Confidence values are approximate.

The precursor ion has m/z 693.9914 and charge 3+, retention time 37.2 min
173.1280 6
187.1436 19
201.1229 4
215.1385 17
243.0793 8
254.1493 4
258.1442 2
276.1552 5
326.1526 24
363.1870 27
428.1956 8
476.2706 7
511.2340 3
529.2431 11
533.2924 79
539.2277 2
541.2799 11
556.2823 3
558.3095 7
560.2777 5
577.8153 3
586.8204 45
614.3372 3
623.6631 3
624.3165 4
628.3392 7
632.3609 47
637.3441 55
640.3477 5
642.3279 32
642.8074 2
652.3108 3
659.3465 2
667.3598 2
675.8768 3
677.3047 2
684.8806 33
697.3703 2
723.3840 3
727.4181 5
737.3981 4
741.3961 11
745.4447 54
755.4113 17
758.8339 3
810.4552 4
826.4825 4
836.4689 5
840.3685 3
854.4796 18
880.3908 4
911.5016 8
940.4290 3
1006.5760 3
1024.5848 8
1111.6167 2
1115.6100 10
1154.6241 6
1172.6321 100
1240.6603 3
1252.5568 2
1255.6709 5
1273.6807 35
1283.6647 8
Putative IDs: {"SISLYYTGEK[Carboxymethyl]GQNQDYR": 0.40}
Precursor neutral mass: 2078.952 Da
Interpreted peaks:
173.1280  a2
201.1229  b2
677.3047  y11^2+
758.8339  y12^2+
840.3685  y13^2+
880.3908  y7
940.4290  y15^2+
1252.5568  y10

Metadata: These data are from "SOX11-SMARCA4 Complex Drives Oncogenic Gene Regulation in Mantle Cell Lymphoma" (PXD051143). The specimen is from Homo sapiens. Protein cleavage by trypsin. These are HCD spectra acquired on Orbitrap Fusion Lumos.